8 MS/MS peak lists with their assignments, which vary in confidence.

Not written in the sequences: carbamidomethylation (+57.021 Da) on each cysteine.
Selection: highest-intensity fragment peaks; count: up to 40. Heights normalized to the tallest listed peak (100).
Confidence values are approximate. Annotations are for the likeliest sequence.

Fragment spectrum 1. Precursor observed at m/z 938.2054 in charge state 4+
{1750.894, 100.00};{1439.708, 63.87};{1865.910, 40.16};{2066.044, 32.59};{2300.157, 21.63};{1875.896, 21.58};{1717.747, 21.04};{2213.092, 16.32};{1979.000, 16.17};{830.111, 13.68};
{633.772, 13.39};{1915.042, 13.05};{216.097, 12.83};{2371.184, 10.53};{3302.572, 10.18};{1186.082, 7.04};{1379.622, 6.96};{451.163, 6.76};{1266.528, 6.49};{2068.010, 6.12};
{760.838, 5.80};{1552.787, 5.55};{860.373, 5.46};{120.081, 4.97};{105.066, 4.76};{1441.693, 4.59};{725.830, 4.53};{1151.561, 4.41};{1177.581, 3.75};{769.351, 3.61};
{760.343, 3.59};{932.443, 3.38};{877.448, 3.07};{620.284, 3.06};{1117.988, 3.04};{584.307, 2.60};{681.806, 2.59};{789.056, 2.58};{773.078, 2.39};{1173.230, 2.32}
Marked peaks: 1750.894 y16 | 1439.708 y13 | 1865.910 y17 | 2066.044 y19 | 2300.157 y21 | 2213.092 y20 | 1979.000 y18 | 633.772 b12++ | 216.097 b2 | 2371.184 y22 | 1186.082 y22++ | 1379.622 b13 | 1266.528 b12 | 760.838 b15-NH3++ | 1552.787 y14 | 120.081 imm. F | 725.830 b14++ | 1177.581 y22-NH3++ | 769.351 b15++ | 760.343 b15-H2O++ | 584.307 y16+++ | 681.806 b13-NH3++
Peptide call: SQSTTSSKSENEIASFSLDPTLPSVESQHQITEGK 0.90
Mods: none; Formula: C157H253N43O63; Mass error: +0.3 ppm; Share of listed intensity explained: 75%; From protein: Probable E3 ubiquitin-protein ligase HERC1 (HERC1, Q15751); Neutral mass: 3748.792 Da

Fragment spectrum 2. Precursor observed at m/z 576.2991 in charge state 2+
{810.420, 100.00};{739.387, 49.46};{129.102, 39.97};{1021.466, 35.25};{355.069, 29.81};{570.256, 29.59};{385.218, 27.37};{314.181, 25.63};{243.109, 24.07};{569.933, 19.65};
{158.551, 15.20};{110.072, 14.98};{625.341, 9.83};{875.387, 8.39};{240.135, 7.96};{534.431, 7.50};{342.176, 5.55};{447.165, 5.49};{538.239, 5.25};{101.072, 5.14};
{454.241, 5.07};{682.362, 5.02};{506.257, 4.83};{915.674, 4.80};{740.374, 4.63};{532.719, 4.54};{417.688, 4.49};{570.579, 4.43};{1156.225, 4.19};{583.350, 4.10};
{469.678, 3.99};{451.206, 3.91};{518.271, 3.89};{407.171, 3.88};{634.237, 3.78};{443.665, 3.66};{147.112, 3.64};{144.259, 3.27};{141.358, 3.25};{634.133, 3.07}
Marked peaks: 810.420 y10 | 739.387 y9 | 314.181 a5 | 243.109 b4 | 625.341 y7 | 240.135 PAA internal | 342.176 b5 | 101.072 a2 | 682.362 y8
Peptide call: GAGGVAGGPAAGPGR 0.90
Mods: none; Formula: C47H78N18O16; Mass error: -0.6 ppm; Share of listed intensity explained: 42%; From protein: Mitoferrin-2 (SLC25A28, Q96A46); Neutral mass: 1150.584 Da

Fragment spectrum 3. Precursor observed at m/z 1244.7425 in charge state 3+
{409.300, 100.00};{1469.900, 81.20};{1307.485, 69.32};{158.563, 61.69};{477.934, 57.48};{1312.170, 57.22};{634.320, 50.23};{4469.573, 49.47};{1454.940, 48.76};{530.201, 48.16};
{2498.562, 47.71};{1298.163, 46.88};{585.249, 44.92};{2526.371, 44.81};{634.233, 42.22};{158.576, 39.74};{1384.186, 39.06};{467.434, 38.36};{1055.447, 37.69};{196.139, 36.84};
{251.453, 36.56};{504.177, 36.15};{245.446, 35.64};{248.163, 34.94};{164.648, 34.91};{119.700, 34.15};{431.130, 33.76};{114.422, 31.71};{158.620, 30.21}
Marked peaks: 248.163 y2
Peptide call: LILPELGPVFKQQEPIQILLIFLQKMDLLLTK 0.60; else anything else 0.40
Neutral mass: 3731.206 Da

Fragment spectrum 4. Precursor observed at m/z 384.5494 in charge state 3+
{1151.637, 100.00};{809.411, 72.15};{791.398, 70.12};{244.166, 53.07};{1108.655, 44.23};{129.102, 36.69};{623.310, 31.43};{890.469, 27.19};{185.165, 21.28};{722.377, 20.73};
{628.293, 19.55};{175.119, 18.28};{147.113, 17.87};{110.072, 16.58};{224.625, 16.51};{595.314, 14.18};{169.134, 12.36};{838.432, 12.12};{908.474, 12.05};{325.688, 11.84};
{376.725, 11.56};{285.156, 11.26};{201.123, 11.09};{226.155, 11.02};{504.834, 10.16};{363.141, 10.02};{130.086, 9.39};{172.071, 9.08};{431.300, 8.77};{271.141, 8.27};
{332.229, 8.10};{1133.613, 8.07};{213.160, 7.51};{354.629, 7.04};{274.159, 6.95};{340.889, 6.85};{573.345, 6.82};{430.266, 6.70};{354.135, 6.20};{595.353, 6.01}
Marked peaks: 1151.637 prec | 809.411 b7 | 791.398 b7-H2O | 244.166 y2 | 129.102 y1-H2O | 623.310 b5 | 890.469 b8-H2O | 722.377 b6 | 147.113 y1 | 110.072 imm. H | 595.314 a5 | 908.474 b8 | 226.155 y2-H2O | 130.086 y1-NH3 | 430.266 y4
Peptide call: HRTPMVSVPK 0.99
Mods: none; Formula: C50H86N16O13S; Mass error: -1.5 ppm; Share of listed intensity explained: 62%; From protein: Oxysterol-binding protein-related protein 8 (OSBPL8, Q9BZF1); Neutral mass: 1150.626 Da

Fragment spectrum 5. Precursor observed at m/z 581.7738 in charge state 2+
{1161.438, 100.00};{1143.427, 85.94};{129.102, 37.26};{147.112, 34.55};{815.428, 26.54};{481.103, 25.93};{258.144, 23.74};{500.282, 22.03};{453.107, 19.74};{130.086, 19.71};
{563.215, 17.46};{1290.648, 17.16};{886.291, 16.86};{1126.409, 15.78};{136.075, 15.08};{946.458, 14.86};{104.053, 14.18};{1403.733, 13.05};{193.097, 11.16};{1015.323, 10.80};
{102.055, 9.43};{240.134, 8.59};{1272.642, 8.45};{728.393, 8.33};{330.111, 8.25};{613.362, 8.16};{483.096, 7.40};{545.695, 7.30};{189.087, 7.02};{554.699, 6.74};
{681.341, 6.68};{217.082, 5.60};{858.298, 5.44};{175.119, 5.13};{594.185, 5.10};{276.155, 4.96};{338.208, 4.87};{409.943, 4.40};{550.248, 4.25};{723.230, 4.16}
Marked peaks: 815.428 y7 | 500.282 y4 | 946.458 y8 | 104.053 imm. M | 102.055 imm. E | 728.393 y6 | 330.111 b3-H2O | 613.362 y5 | 189.087 a2 | 217.082 b2 | 175.119 y1
Peptide call: DTMSDLPEVR 0.99
Mods: none; Formula: C47H79N13O19S; Mass error: -0.5 ppm; Share of listed intensity explained: 19%; From protein: DNA (cytosine-5)-methyltransferase 1 (DNMT1, P26358); Neutral mass: 1161.533 Da

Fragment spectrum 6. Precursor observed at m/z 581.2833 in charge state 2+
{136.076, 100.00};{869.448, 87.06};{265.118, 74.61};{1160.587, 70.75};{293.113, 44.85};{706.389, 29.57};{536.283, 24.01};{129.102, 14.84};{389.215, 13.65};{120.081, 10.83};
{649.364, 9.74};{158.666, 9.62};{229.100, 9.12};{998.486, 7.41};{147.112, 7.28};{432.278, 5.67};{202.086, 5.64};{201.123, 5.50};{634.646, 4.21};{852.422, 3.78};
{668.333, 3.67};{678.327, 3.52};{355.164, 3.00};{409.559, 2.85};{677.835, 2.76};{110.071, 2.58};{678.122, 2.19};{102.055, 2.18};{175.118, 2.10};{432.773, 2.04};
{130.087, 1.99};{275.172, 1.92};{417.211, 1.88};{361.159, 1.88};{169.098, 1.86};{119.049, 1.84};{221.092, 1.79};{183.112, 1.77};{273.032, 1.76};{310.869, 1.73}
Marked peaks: 136.076 imm. Y | 869.448 y7 | 265.118 a2 | 293.113 b2 | 706.389 y6 | 536.283 y4 | 129.102 y1-H2O | 389.215 y3 | 120.081 imm. F | 649.364 y5 | 998.486 y8 | 147.112 y1 | 852.422 y7-NH3 | 102.055 imm. E | 130.087 y1-NH3 | 275.172 y2 | 221.092 YG internal
Peptide call: YEYGIFNQK 0.99
Mods: none; Formula: C55H76N12O16; Mass error: +1.6 ppm; Share of listed intensity explained: 75%; From protein: Glycogen phosphorylase, liver form (PYGL, P06737); Neutral mass: 1160.552 Da

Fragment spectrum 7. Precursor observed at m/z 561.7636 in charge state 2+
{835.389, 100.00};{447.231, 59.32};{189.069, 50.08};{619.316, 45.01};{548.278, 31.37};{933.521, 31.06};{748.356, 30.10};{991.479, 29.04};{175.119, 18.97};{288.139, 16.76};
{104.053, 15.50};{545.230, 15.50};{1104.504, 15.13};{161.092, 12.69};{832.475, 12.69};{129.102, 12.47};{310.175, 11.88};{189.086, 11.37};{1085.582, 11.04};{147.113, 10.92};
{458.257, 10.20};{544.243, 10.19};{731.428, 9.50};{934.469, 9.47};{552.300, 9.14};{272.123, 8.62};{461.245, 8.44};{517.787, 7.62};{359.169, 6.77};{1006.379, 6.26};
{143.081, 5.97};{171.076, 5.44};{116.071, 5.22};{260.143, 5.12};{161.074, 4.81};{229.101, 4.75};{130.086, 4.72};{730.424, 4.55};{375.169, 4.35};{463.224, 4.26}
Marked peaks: 835.389 y8 | 189.069 b2 | 619.316 y6 | 548.278 y5 | 748.356 y7 | 991.479 y10 | 175.119 y1 | 288.139 b3 | 104.053 imm. M | 161.092 ST-CO internal | 189.086 ST internal | 461.245 y4 | 171.076 ST-H2O internal | 260.143 a3 | 161.074 a2 | 375.169 b4
Peptide call: MGVSEASTGQR 0.99
Mods: none; Formula: C43H75N15O18S; Mass error: -0.8 ppm; Share of listed intensity explained: 58%; From protein: Oxysterol-binding protein-related protein 7 (OSBPL7, Q9BZF2); Neutral mass: 1121.513 Da

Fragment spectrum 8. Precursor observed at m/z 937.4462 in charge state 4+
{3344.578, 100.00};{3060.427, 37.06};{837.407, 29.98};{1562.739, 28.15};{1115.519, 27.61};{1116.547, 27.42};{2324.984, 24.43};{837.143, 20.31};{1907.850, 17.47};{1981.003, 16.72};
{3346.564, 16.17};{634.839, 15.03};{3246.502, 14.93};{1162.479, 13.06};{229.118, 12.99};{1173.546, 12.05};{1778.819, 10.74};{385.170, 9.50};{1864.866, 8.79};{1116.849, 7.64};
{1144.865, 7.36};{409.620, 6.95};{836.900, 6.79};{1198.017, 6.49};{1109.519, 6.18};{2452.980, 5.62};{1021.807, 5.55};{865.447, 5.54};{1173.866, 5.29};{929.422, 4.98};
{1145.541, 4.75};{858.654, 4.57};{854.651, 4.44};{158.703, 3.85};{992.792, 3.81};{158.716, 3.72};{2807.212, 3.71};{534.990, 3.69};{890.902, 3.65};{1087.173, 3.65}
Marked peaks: no ion series assigned
Peptide call: no peptide assigned
Neutral mass: 3745.756 Da

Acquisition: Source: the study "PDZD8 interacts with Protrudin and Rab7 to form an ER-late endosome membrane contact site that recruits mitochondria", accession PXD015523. The sample comes from Homo sapiens. Proteolysis: trypsin. MS used: Q Exactive Plus. The software merged each recognised isotope cluster into one peak at charge 1.